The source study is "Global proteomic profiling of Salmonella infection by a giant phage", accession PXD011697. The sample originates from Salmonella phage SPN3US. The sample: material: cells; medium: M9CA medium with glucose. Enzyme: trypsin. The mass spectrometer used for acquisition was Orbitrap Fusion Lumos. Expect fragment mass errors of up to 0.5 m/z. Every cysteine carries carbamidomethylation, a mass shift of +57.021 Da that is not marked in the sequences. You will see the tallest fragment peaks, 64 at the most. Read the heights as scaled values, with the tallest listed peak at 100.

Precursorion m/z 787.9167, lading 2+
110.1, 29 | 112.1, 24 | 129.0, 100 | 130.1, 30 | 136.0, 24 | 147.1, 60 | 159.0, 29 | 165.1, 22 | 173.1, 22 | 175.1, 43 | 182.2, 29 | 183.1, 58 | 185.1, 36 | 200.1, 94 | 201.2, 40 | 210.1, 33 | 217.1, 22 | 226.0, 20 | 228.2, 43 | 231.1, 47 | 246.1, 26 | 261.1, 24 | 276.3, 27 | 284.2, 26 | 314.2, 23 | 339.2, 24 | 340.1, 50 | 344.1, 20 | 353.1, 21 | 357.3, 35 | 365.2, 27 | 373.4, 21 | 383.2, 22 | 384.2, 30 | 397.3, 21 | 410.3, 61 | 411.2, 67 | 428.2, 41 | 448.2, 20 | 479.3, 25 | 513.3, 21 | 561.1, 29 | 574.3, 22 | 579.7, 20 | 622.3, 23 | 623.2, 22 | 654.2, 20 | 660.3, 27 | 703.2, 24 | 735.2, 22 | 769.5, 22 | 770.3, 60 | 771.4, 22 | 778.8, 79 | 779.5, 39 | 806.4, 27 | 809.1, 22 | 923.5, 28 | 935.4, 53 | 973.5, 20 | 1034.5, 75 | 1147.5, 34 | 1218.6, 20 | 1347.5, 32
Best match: QVEALVESSKEEVK (very high)
Modified residues: none
Theoretical neutral mass: 1573.8199 Da
Intensity explained: 48%
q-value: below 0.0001
Observed mass: 1573.819 Da
Peaks accounted for:
| m/z | ion |
|---|---|
| 147.1 | y1+ +K |
| 246.1 | y2+ +V |
| 806.4 | y7+ |
| 935.4 | y8+ +E |
| 1034.5 | y9+ +V |
| 1147.5 | y10+ +L |
| 574.3 | y10++ |
| 1218.6 | y11+ +A |
| 1347.5 | y12+ +E |
| 228.2 | b2+ +QV |
| 357.3 | b3+ +E |
| 428.2 | b4+ +A |
| 769.5 | b7+ +LVE |
| 129.0 | y1-H2O+ |
| 210.1 | b2-H2O+ |
| 339.2 | b3-H2O+ |
| 340.1 | b3-NH3+ |
| 410.3 | b4-H2O+ |
| 411.2 | b4-NH3+ |
| 622.3 | b6-H2O+ |
| 200.1 | a2+ |
| 513.3 | a5+ |
| 778.8 | precursor-H2O++ |